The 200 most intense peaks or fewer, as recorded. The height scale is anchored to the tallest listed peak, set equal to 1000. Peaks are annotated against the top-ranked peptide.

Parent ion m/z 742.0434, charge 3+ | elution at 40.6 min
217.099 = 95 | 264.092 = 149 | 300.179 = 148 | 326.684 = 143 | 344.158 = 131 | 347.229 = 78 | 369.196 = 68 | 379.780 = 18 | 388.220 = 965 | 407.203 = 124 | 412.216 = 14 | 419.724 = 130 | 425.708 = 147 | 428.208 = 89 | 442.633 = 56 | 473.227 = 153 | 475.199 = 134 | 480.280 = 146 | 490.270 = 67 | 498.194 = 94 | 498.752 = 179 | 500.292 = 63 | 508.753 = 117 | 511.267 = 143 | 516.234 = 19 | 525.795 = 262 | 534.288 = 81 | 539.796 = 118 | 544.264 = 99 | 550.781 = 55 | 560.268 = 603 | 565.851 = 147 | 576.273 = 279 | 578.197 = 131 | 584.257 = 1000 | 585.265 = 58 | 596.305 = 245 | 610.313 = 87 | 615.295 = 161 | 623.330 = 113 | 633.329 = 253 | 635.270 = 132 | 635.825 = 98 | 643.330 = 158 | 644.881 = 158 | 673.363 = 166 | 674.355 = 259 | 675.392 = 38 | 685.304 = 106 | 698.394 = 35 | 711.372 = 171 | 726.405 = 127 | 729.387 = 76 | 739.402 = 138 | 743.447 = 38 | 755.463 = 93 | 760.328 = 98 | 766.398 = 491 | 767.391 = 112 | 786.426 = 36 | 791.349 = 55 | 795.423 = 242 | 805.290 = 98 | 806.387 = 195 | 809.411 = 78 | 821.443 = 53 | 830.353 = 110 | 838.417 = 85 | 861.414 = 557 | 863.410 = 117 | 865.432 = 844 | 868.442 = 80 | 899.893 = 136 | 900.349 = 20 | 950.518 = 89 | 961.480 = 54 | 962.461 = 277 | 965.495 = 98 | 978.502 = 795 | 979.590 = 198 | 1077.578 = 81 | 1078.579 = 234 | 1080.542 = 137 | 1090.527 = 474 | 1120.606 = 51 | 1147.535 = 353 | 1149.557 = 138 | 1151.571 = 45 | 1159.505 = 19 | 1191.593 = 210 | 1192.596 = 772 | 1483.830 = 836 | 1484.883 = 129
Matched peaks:
mz,ion
584.257,b5
388.220,y4
865.432,b8
560.268,y6
861.414,y9
1090.527,y12
1147.535,y13
962.461,y10
615.295,y14-NH3^2
473.227,y10-NH3^2
623.330,b13-NH3^2
767.391,b16-H2O^2
1077.578,b10
585.265,b5+i
961.480,b9-NH3
Proposed sequence: NFGHQPIALVGGATGMIGDPSGK 90%
Elemental formula: C97H154N28O30S | Bonds covered: 8 of 22 | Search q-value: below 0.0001 | Source protein: Tyrosine--tRNA ligase (tyrS, A5FMI1) | Neutral mass: 2223.108 Da

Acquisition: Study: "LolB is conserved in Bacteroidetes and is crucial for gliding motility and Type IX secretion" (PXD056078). organism=Flavobacterium johnsoniae. Proteins were proteolysed with trypsin. Spectrometer: timsTOF Pro.